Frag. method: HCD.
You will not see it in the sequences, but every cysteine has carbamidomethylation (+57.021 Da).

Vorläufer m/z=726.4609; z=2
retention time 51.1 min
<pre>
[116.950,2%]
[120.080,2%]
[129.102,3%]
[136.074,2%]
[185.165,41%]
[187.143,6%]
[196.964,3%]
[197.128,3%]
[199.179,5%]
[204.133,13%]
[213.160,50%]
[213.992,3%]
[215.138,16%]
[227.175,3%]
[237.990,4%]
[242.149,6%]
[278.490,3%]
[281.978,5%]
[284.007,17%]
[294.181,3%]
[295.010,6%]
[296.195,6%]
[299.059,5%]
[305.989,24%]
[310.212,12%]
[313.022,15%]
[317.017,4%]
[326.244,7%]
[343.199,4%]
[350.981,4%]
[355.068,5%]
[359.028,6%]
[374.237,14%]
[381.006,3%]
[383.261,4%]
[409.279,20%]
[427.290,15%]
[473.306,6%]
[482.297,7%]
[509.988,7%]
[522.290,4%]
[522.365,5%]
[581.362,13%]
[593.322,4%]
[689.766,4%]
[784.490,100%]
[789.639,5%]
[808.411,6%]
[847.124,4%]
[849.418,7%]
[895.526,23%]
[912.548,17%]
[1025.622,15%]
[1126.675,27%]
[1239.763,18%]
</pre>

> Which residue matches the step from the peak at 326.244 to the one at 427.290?
That is a gap of 101.046, so it matches threonine (T) (residue mass 101.048).

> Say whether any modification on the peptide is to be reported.
The answer is no.

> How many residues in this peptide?
It contains 14 residues.

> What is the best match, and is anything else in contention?
VILTLQPTLVAVGK
P(correct): 99%

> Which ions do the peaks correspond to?
129.102 [y1-H2O] | 185.165 [a2] | 187.143 [internal LT-CO] | 197.128 [internal LT-H2O] | 199.179 [internal IL-CO] | 204.133 [y2] | 213.160 [b2] | 215.138 [internal LT] | 227.175 [internal IL] | 242.149 [internal LQ] | 326.244 [b3] | 343.199 [internal TLQ] | 374.237 [y4] | 383.261 [internal LVAV] | 409.279 [b4-H2O] | 427.290 [b4] | 473.306 [y5] | 482.297 [internal PTLVA] | 522.365 [b5-H2O] | 581.362 [internal PTLVAV] | 784.490 [y8] | 895.526 [y9-NH3] | 912.548 [y9] | 1025.622 [y10] | 1126.675 [y11] | 1239.763 [y12]

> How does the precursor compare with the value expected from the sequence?
A theoretical m/z of 726.4634 puts the error at -3.5 ppm.

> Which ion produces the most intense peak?
The signal at m/z 784.490 corresponds to y8, namely the last 8 residues (PTLVAVGK), charge 1+.

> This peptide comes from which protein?
Intercellular adhesion molecule 2 (ICAM2, P13598), residues 115 to 128.